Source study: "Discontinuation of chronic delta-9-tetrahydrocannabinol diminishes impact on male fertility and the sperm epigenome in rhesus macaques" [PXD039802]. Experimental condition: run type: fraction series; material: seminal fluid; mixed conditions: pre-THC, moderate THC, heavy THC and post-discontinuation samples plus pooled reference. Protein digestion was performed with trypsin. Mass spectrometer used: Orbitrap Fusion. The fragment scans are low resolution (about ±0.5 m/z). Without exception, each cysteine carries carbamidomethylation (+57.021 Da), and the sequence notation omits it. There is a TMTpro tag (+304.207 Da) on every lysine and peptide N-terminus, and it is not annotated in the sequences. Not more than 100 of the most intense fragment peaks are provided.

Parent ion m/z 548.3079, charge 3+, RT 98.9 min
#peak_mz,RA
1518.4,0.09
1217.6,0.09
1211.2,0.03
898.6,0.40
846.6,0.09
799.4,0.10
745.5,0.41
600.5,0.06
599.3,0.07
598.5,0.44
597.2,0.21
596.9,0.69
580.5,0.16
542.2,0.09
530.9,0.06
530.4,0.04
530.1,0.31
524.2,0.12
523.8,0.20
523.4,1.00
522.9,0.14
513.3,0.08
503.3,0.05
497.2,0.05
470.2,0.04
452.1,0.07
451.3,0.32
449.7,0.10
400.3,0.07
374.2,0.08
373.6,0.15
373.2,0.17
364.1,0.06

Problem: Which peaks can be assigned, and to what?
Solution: y1 +K = 451.3, y2 +F = 598.5, y3 +F = 745.5, y3++ = 373.2, b4 = 799.4, b4++ = 400.3, b5 +V = 898.6, b5++ = 449.7, b6++ +F = 523.4, b7++ +F = 596.9, y2-H2O = 580.5, y1 M+1 = 452.1, y2 M+1 = 599.3

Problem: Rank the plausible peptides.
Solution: EYAMVFFK 99%

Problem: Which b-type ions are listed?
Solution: b4, b5, b6 and b7.

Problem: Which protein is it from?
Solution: Lipocalin 2 (LCN2, H9H4D4), residues 176 to 183.